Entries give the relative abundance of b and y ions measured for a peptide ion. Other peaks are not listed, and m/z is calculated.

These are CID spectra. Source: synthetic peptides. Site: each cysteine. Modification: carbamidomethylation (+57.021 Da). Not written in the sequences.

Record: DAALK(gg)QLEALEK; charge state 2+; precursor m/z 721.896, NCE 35
258.108  310 [b3]
276.155  120 [y2]
371.193  160 [b4]
389.239  180 [y3]
427.740  90 [b7^2]
460.277  480 [y4]
527.780  40 [b9^2]
536.803  360 [y8^2]
584.322  40 [b10^2]
589.319  360 [y5]
593.346  940 [y9^2]
613.330  330 [b5]
628.864  1000 [y10^2]
702.403  340 [y6]
741.389  60 [b6]
830.462  780 [y7]
854.473  170 [b7]
983.516  250 [b8]
1054.553  160 [b9]
1072.600  620 [y8]
1167.637  220 [b10]
1185.684  100 [y9]
1256.721  20 [y10]
1296.679  200 [b11]

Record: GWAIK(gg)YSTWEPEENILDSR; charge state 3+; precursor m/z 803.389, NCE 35
244.108  70 [b2]
262.151  150 [y2]
315.145  110 [b3]
359.198  10 [y6^2]
377.178  110 [y3]
417.219  30 [b6^2]
423.719  10 [y7^2]
428.229  100 [b4]
488.241  20 [y8^2]
490.262  240 [y4]
536.767  1000 [y9^2]
601.288  160 [y10^2]
603.346  60 [y5]
604.298  40 [b9^2]
668.820  130 [b10^2]
670.367  200 [b5]
694.328  140 [y11^2]
717.389  160 [y6]
744.852  180 [y12^2]
781.867  70 [b12^2]
788.368  200 [y13^2]
833.430  130 [b6]
846.432  150 [y7]
869.900  360 [y14^2]
903.410  40 [b14^2]
920.462  160 [b7]
959.952  160 [b15^2]
975.474  60 [y8]
990.969  500 [y15^2]
1016.494  80 [b16^2]
1021.510  130 [b8]
1047.510  300 [y16^2]
1072.527  620 [y9]
1074.008  320 [b17^2]
1083.029  220 [y17^2]
1117.524  10 [b18^2]
1176.069  10 [y18^2]
1201.570  70 [y10]
1207.589  130 [b9]
1336.632  250 [b10]
1387.649  10 [y11]

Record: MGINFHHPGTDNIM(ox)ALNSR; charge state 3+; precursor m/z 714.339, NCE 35
262.151  20 [y2]
302.153  30 [b3]
354.179  30 [y6^2]
376.194  70 [y3]
410.721  20 [y7^2]
416.196  20 [b4]
419.195  30 [b7^2]
467.742  20 [y8^2]
489.278  130 [y4]
496.232  40 [b9^2]
525.256  10 [y9^2]
546.756  80 [b10^2]
560.315  220 [y5]
563.265  40 [b5]
575.780  30 [y10^2]
604.290  400 [y11^2]
652.817  1000 [y12^2]
661.291  320 [b12^2]
700.324  200 [b6]
707.350  330 [y6]
717.833  20 [b13^2]
721.346  30 [y13^2]
789.876  200 [y14^2]
791.350  140 [b14^2]
820.435  200 [y7]
826.869  40 [b15^2]
837.382  520 [b7]
863.410  150 [y15^2]
883.411  50 [b16^2]
920.431  350 [y16^2]
934.435  230 [b8]
940.433  60 [b17^2]
976.973  30 [y17^2]
983.949  20 [b18^2]
991.457  20 [b9]
1005.484  230 [y18^2]
1049.504  40 [y9]
1150.552  10 [y10]
1207.574  40 [y11]
1304.626  60 [y12]

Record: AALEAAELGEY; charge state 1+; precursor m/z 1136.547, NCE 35
385.208  20 [b4]
456.245  40 [b5]
527.282  70 [b6]
610.272  20 [y5]
656.325  250 [b7]
681.309  30 [y6]
752.346  30 [y7]
769.409  500 [b8]
826.430  320 [b9]
881.389  20 [y8]
955.473  1000 [b10]
994.473  20 [y9]

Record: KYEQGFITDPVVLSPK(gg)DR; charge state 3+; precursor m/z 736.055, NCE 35
290.146  10 [y2]
315.172  140 [y4^2]
358.688  120 [y5^2]
415.230  70 [y6^2]
421.208  30 [b3]
464.764  80 [y7^2]
484.248  10 [b8^2]
514.298  20 [y8^2]
532.284  60 [y3]
541.761  40 [b9^2]
549.267  30 [b4]
562.825  260 [y9^2]
590.288  140 [b10^2]
606.288  20 [b5]
620.338  40 [y10^2]
629.337  940 [y4]
639.822  120 [b11^2]
670.862  50 [y11^2]
689.356  270 [b12^2]
716.369  1000 [y5]
727.404  30 [y12^2]
745.898  120 [b13^2]
753.357  120 [b6]
789.414  240 [b14^2]
829.453  780 [y6]
866.441  100 [b7]
893.478  20 [y15^2]
928.521  380 [y7]
958.000  30 [y16^2]
959.009  30 [b16^2]
967.488  60 [b8]
1016.523  60 [b17^2]
1027.589  40 [y8]
1039.531  40 [y17^2]
1082.515  310 [b9]
1124.642  60 [y9]
1278.636  170 [b11]
1377.705  80 [b12]
1490.789  30 [b13]
1577.821  10 [b14]

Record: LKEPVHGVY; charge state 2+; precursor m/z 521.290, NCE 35
182.081  150 [y1]
242.186  270 [b2]
281.150  20 [y2]
336.179  20 [y6^2]
338.171  40 [y3]
371.229  320 [b3]
381.219  70 [b7^2]
430.753  1000 [b8^2]
464.748  200 [y8^2]
468.282  10 [b4]
475.230  170 [y4]
567.350  60 [b5]
574.298  20 [y5]
671.351  480 [y6]
704.409  210 [b6]
761.430  40 [b7]
800.394  630 [y7]
860.499  180 [b8]
928.489  20 [y8]

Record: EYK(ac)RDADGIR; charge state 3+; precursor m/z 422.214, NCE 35
175.119  20 [y1]
230.629  40 [y4^2]
266.148  10 [y5^2]
288.203  30 [y2]
345.224  270 [y3]
401.712  1000 [y7^2]
403.196  30 [b6^2]
460.251  620 [y4]
460.709  110 [b7^2]
486.765  60 [y8^2]
531.289  40 [y5]
568.296  10 [y9^2]
646.315  20 [y6]

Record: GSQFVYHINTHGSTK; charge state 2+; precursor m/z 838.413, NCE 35
273.119  20 [b3]
335.193  30 [y3]
392.214  110 [y4]
420.188  100 [b4]
497.757  20 [y9^2]
519.256  100 [b5]
529.273  90 [y5]
579.289  60 [y10^2]
628.823  100 [y11^2]
630.321  120 [y6]
642.810  20 [b11^2]
671.320  40 [b12^2]
682.320  70 [b6]
702.357  180 [y12^2]
714.836  60 [b13^2]
744.363  390 [y7]
765.360  160 [b14^2]
766.386  70 [y13^2]
809.902  40 [y14^2]
819.378  300 [b7]
857.448  340 [y8]
932.462  370 [b8]
994.506  680 [y9]
1046.505  100 [b9]
1147.553  100 [b10]
1157.570  1000 [y10]
1256.638  270 [y11]
1284.612  140 [b11]
1341.633  60 [b12]
1403.707  80 [y12]
1428.666  40 [b13]
1529.713  10 [b14]

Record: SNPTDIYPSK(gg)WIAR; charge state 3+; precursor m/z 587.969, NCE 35
202.082  140 [b2]
359.240  10 [y3]
486.275  150 [y7^2]
515.210  60 [b5]
545.319  50 [y4]
567.806  130 [y8^2]
624.348  20 [y9^2]
628.294  20 [b6]
681.862  40 [y10^2]
732.386  30 [y11^2]
780.912  1000 [y12^2]
791.357  20 [b7]
971.542  10 [y7]

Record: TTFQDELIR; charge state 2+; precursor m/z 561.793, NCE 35
175.119  140 [y1]
203.103  160 [b2]
288.203  130 [y2]
350.171  30 [b3]
401.287  80 [y3]
460.745  1000 [y7^2]
478.230  80 [b4]
511.269  40 [y8^2]
530.330  290 [y4]
593.257  80 [b5]
645.357  350 [y5]
722.299  30 [b6]
773.415  320 [y6]
835.383  60 [b7]
920.484  770 [y7]
948.467  120 [b8]

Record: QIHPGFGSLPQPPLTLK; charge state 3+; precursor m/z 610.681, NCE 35
334.721  40 [y6^2]
361.245  10 [y3]
379.209  10 [b3]
412.706  20 [b8^2]
447.276  1000 [y8^2]
469.248  230 [b9^2]
503.818  80 [y9^2]
517.775  50 [b10^2]
533.283  10 [b5]
571.381  30 [y5]
575.845  10 [y11^2]
581.804  360 [b11^2]
668.434  370 [y6]
726.417  30 [y14^2]
735.399  20 [b14^2]
737.373  20 [b7]
785.922  20 [b15^2]
794.946  10 [y15^2]
796.493  40 [y7]
824.405  60 [b8]
842.464  30 [b16^2]
851.488  10 [y16^2]
893.545  320 [y8]
937.489  470 [b9]